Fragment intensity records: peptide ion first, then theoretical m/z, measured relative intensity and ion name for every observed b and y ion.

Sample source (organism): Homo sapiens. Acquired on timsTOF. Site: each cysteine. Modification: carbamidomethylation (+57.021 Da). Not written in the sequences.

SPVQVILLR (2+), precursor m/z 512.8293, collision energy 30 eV
284.160 35 b3
288.203 59 y2
412.219 65 b4
514.371 53 y4
613.440 100 y5
741.498 82 y6
840.567 19 y7

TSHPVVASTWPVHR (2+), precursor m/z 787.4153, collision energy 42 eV
312.178 34 y2
326.146 100 b3
423.199 68 b4
508.299 42 y4
522.267 38 b5
621.336 54 b6
692.373 24 b7
694.378 50 y5
779.405 79 b8
795.426 9 y6
882.458 41 y7
953.495 48 y8
1052.564 26 y9
1248.685 48 y11

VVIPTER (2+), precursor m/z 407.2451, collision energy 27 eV
304.162 25 y2
405.209 59 y3
502.262 100 y4
615.346 74 y5
714.414 17 y6

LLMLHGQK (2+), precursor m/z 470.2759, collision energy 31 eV
332.193 81 y3
358.216 38 b3
469.252 100 y4
582.336 68 y5
665.380 26 b6
713.376 89 y6
826.460 66 y7

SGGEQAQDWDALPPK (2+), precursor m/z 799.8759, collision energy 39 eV
244.166 55 y2
341.218 100 y3
454.302 64 y4
459.183 85 b5
640.366 70 y6
773.306 76 b8
1069.531 62 y9
1145.449 41 b11

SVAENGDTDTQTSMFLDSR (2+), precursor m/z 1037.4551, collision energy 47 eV
377.178 100 y3
387.187 82 b4
490.262 58 y4
637.330 81 y5
768.371 23 y6
855.403 57 y7
956.451 9 y8

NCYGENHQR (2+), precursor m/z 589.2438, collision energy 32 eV
275.081 40 b2
303.178 51 y2
438.144 29 b3
440.236 48 y3
554.279 34 y4
683.322 21 y5
740.343 100 y6
903.407 43 y7

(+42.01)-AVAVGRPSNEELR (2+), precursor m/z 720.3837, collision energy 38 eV
284.160 44 b3
288.203 69 y2
383.229 27 b4
417.246 43 y3
440.250 33 b5
546.288 16 y4
596.352 45 b6
660.331 9 y5
747.363 8 y6
780.436 17 b8
844.416 73 y7
894.479 20 b9
1023.522 5 b10
1152.564 100 b11
1265.648 17 b12

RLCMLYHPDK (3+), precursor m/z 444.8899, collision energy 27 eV
262.140 77 y2
359.193 94 y3
386.703 47 y6^2+
430.223 57 b3
496.251 43 y4
561.264 84 b4
593.778 59 b9^2+
659.315 64 y5
674.348 24 b5
772.399 47 y6
837.411 100 b6
974.470 55 b7

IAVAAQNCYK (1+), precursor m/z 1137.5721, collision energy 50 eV
355.234 75 b4
584.250 54 y4
712.308 98 y5
783.345 23 y6
828.403 100 b8
854.383 19 y7
953.451 96 y8